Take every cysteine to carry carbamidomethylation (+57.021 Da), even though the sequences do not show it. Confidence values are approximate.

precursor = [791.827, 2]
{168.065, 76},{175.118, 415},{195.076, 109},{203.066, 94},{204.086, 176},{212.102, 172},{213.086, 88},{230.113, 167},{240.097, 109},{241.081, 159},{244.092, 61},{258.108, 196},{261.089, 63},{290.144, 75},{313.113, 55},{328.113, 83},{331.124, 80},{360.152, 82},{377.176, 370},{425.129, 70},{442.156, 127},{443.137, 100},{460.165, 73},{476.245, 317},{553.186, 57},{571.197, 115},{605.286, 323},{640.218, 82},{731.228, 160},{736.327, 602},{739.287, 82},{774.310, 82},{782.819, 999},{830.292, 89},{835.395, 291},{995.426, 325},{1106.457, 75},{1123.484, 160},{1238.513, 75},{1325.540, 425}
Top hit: QESDQCVMEVSDR [near certain, 99%]
Molecular formula: C60H99N19O27S2
Share of listed intensity explained: 86%
Bond coverage: 11 of 12
Peak identities: y1 at 175.12 | internal SD at 203.07 | a2 at 230.11 | b2-H2O at 240.10 | b2-NH3 at 241.08 | internal DQ at 244.09 | b2 at 258.11 | internal ME at 261.09 | y2 at 290.14 | internal SDQ-H2O at 313.11 | b3-NH3 at 328.11 | internal SDQ at 331.12 | y3-NH3 at 360.15 | y3 at 377.18 | b4-H2O at 442.16 | b4-NH3 at 443.14 | b4 at 460.17 | y4 at 476.25 | b5-NH3 at 571.20 | y5 at 605.29 | b6-NH3 at 731.23 | y6 at 736.33 | precursor-H2O²⁺ at 782.82 | b7-NH3 at 830.29 | y7 at 835.40 | y8 at 995.43 | y9-NH3 at 1106.46 | y9 at 1123.48 | y10 at 1238.51 | y11 at 1325.54

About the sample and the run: Digestion protease: trypsin. Which fragmentation method? HCD.